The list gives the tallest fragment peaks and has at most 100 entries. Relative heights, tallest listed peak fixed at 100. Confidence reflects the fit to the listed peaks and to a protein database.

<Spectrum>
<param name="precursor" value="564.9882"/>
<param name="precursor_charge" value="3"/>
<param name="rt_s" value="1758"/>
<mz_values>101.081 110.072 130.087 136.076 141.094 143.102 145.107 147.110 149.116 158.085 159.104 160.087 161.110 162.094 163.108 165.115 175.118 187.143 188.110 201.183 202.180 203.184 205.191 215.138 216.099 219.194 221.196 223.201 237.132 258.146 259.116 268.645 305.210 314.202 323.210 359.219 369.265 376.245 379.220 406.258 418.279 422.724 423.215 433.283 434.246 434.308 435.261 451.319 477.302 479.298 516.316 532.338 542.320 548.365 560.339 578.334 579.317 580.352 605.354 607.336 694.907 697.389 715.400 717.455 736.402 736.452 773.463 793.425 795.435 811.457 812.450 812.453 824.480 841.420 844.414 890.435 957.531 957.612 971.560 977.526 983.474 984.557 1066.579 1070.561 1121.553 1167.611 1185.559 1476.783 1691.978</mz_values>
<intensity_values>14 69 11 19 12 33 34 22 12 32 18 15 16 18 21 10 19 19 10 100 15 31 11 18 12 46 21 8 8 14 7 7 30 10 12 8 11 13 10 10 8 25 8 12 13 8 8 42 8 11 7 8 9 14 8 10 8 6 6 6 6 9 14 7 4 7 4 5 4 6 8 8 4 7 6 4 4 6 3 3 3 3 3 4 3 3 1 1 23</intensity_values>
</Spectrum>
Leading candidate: (+304.21)-ATTHEIMGPK(+304.21)
Probability correct: 99%
Modified residues: an iTRAQ 8-plex tag on the N-terminus and an iTRAQ 8-plex tag on K10
Calculated mass: 1691.9490 Da
Precursor error: -3.7 ppm
Matched intensity: 21%
Bond coverage: 8 of 9
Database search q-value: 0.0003
Species: Homo sapiens
Precursor neutral mass: 1691.943 Da
Stretches of unproven order: M7-G8
Explained peaks: 110.072 is immonium H | 305.210 is intact tag | 376.245 is b1 | 422.724 is b5²⁺ | 451.319 is y1 | 477.302 is b2 | 548.365 is y2 | 560.339 is b3-H2O | 578.334 is b3 | 697.389 is b4-H2O | 715.400 is b4 | 957.531 is b6 | 1070.561 is b7-H2O

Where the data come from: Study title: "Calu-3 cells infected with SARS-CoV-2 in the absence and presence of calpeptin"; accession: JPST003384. Organism: Homo sapiens. Sample details: strain: Calu-3; material: cells. For digestion, trypsin was used. MS/MS acquired on TripleTOF 5600.